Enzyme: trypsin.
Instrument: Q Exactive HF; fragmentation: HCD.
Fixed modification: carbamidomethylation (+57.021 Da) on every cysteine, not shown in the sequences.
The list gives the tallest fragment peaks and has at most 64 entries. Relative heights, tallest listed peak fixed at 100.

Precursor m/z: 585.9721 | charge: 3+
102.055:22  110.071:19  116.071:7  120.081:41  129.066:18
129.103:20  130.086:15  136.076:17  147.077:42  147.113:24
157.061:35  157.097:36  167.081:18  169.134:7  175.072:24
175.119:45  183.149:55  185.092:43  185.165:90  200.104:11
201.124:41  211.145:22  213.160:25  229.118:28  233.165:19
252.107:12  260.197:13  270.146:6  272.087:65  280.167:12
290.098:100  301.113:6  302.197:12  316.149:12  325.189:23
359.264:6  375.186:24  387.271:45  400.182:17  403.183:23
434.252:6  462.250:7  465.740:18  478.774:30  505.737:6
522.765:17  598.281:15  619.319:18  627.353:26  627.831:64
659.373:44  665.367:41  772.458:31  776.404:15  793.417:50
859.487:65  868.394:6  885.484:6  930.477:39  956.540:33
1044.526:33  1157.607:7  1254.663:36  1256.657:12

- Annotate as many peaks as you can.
  110.071 Imm-H | 136.076 Imm-Y | 147.077 a2 | 157.061 b2-H2O | 175.072 b2 | 175.119 y1 | 183.149 PL-CO internal | 201.124 DL-CO internal | 211.145 PL internal | 229.118 DL internal | 252.107 NH internal | 272.087 b3-H2O | 290.098 b3 | 316.149 SDL internal | 325.189 PLN internal | 375.186 a4 | 387.271 y3 | 403.183 b4 | 465.740 y7^2+ | 522.765 y8^2+ | 619.319 y10-NH3^2+ | 627.831 y10^2+ | 665.367 y5 | 776.404 y6-NH3 | 793.417 y6 | 930.477 y7 | 1044.526 y8 | 1157.607 y9 | 1254.663 y10

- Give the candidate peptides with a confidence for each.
  SSDLVPLNHQYDVLR - 99%
Likely interfering peptide: VLPSIGNEVLK, charge 2, m/z 584.85; its peaks: 147.113 y1 | 213.160 b2 | 260.197 y2 | 359.264 y3 | 659.373 y6 | 772.458 y7 | 859.487 y8 | 956.540 y9